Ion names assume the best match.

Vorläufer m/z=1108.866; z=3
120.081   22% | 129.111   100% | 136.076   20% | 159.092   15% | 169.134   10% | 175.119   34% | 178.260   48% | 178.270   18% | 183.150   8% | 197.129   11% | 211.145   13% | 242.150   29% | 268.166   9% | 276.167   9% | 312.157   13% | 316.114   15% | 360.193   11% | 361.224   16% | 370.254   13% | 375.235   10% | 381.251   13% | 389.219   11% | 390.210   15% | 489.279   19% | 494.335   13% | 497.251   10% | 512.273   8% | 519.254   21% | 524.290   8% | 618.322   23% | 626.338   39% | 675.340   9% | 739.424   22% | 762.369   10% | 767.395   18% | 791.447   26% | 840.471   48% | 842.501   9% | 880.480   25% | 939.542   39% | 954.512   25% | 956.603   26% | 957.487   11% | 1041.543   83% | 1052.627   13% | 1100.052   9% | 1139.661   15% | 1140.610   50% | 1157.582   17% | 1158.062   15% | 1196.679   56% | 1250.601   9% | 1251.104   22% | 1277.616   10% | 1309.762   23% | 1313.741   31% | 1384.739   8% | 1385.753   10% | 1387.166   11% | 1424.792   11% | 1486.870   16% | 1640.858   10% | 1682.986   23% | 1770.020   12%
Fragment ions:
m/z 175.119: y1
m/z 375.235: y3
m/z 489.279: y4
m/z 626.338: y5
m/z 739.424: y6
m/z 840.471: y7
m/z 939.542: y8
m/z 1052.627: y9
m/z 1139.661: y10
m/z 1196.679: y11
m/z 1309.762: y12
m/z 1424.792: y13
m/z 1640.858: y15
m/z 957.487: y18^2
m/z 1100.052: y21^2
m/z 1250.601: y23^2
m/z 1387.166: y25^2
m/z 242.150: b3
m/z 389.219: b4
m/z 361.224: a4
m/z 120.081: Imm-F
m/z 136.076: Imm-Y
m/z 159.092: Imm-W
m/z 1251.104: y23^2 iso1
Proposed sequence: AGLFYSWWDDGLSGETDDIGSIVTLHNSIR (60%); AGLFYSWWDDGLSGETDDIGSIVTLHNSLR (35%)
Mass alone cannot separate the I and L versions.
Precursor neutral mass: 3323.576 Da

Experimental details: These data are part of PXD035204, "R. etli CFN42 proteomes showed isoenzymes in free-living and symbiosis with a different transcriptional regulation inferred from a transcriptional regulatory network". Sample from Rhizobium etli CFN 42. Sample details: strain: CFN42; material: free-living cells; setting: free-living culture; time: 6 h growth; medium: minimal medium with ammonium chloride and succinate. Proteolysis: trypsin. Fragmentation: HCD; instrument: LTQ.